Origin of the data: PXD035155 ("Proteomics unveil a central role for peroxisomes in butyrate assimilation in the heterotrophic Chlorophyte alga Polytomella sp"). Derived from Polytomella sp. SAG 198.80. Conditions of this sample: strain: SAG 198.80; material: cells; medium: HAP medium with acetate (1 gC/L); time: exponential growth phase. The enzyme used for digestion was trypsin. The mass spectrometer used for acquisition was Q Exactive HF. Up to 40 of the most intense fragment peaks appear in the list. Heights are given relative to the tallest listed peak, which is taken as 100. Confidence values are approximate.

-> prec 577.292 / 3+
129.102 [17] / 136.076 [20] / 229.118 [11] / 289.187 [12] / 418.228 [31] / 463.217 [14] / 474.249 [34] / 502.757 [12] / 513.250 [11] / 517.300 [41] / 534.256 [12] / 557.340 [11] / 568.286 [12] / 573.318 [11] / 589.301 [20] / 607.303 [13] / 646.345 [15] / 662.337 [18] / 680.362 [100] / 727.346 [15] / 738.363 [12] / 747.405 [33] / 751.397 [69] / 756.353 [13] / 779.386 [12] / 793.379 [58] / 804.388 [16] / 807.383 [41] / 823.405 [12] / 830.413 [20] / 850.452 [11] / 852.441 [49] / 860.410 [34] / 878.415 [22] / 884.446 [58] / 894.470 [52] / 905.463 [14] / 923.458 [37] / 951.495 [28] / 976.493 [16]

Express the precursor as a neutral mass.
M = (m/z − 1.00728) × 3 = 1728.854 Da.

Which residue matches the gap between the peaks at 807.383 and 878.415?
Gap 71.032: alanine (A), residue mass 71.037.

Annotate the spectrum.
y6 (680.362), y7 (751.397), y8 (852.441), y5 (517.300), b7 (807.383), b8-H2O (860.410), y4 (418.228), b8 (878.415), b5-H2O (589.301), immonium Y (136.076), y1-H2O (129.102), y10-H2O (976.493), int. AYVE (463.217), y9-H2O (905.463), b5 (607.303), a7 (779.386), y3 (289.187), b2 (229.118)

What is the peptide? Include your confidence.
LDSKYEAATAYVEAAK
Probability correct: 0.99

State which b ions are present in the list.
b2, b5, b7 and b8.

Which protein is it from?
Uncharacterized protein (PPAR00522_LOCUS18841, A0A7S0VHJ8, Polytomella parva), residues 68 to 83.